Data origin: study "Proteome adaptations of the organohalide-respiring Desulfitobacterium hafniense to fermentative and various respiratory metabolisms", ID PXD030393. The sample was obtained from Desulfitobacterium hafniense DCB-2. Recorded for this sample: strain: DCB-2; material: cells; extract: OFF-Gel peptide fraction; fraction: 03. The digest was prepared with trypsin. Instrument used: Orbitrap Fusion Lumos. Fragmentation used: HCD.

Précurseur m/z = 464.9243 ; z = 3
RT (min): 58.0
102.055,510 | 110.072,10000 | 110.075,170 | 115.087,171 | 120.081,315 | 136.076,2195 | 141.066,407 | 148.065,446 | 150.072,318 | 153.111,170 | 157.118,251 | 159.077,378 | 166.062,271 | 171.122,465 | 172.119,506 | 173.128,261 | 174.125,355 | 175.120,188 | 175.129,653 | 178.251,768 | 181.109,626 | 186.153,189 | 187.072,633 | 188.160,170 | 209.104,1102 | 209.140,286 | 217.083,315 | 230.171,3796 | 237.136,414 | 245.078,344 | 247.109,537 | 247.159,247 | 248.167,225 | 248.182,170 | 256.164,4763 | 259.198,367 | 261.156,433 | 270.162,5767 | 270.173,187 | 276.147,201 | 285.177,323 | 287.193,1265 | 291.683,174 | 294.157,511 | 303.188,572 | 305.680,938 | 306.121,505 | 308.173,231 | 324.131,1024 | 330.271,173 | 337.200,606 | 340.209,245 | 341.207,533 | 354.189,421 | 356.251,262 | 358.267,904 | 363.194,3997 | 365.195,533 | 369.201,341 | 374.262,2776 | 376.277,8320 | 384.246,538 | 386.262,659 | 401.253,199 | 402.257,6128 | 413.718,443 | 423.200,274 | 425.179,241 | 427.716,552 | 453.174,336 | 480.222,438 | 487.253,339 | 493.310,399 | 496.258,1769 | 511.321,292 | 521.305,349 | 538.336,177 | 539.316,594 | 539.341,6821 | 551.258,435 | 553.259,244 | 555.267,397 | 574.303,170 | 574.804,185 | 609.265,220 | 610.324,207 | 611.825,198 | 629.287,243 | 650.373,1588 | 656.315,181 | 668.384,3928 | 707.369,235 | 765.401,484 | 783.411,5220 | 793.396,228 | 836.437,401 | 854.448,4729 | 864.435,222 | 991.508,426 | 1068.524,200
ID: no confident match
Observed mass: 1391.751 Da